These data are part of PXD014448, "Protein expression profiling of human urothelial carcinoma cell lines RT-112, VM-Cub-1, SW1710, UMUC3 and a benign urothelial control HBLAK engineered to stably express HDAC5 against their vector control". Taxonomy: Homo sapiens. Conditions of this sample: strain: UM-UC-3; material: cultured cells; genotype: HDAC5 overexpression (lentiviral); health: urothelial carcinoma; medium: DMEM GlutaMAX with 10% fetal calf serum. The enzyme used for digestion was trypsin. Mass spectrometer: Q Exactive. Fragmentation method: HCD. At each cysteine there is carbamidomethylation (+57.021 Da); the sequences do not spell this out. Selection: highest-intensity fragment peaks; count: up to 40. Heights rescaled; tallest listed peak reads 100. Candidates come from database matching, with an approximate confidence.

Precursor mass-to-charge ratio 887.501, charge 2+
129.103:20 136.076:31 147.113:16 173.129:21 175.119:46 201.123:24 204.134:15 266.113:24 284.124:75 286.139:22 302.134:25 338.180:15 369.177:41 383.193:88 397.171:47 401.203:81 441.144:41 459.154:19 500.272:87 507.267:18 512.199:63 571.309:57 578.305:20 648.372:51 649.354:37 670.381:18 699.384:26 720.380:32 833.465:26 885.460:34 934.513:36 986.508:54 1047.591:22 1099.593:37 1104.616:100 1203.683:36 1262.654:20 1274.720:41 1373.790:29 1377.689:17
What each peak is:
- y1 +R, 175.119
- y5, 507.267
- y6 +A, 578.305
- y8 +AA, 720.380
- y9 +I, 833.465
- y10 +T, 934.513
- y11 +L, 1047.591
- y12 +G, 1104.616
- y13 +V, 1203.683
- y14 +A, 1274.720
- y15 +V, 1373.790
- b3 +(ac)-AST, 302.134
- b4 +V, 401.203
- b5 +V, 500.272
- b6 +A, 571.309
- b7 +V, 670.381
- b3-H2O, 284.124
- b4-H2O, 383.193
- int(TV-CO), 173.129
- int(TV), 201.123
Candidate peptides: {"(ac)-ASTVVAVGLTIAAAGFAGR": "99%"}
Elemental formula: C79H132N22O24; Theoretical neutral mass: 1772.9785 Da; Matched intensity: 58%; Bonds covered: 12 of 18; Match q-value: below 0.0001; Measured neutral mass: 1772.987 Da